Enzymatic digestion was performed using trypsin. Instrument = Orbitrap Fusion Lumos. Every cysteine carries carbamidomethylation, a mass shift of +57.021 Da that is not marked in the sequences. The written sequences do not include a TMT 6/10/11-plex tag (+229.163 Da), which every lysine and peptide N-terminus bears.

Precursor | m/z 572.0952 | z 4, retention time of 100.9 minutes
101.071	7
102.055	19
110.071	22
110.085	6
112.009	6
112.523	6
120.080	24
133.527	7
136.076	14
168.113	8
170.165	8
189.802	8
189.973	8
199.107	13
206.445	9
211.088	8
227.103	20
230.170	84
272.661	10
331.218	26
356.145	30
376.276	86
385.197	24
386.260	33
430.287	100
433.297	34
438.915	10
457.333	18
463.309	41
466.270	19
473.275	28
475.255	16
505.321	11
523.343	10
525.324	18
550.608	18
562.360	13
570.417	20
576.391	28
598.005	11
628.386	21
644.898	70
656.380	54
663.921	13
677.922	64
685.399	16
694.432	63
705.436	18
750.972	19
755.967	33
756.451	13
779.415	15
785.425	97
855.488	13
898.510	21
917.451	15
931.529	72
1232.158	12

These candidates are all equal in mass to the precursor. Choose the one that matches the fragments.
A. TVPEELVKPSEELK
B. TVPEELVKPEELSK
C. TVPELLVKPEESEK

B, i.e. TVPEELVKPEELSK. Matched ions (b and y): 12 for A, 16 for B and 5 for C.

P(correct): 0.99
Annotated peaks:
y1: 376.276
y2: 463.309
y3: 576.391
y4: 705.436
y6: 931.529
y6 2+: 466.270
y7 2+: 644.898
y8 2+: 694.432
y9 2+: 750.972
b1: 331.218
b2: 430.287
b4: 656.380
b5: 785.425
b6: 898.510
b8 2+: 677.922
b11 2+: 855.488
a4: 628.386
int. PE-CO: 199.107
int. PE: 227.103
int. PEE: 356.145
int. VK: 457.333
int. LVK: 570.417
imm E: 102.055
tag ion: 230.170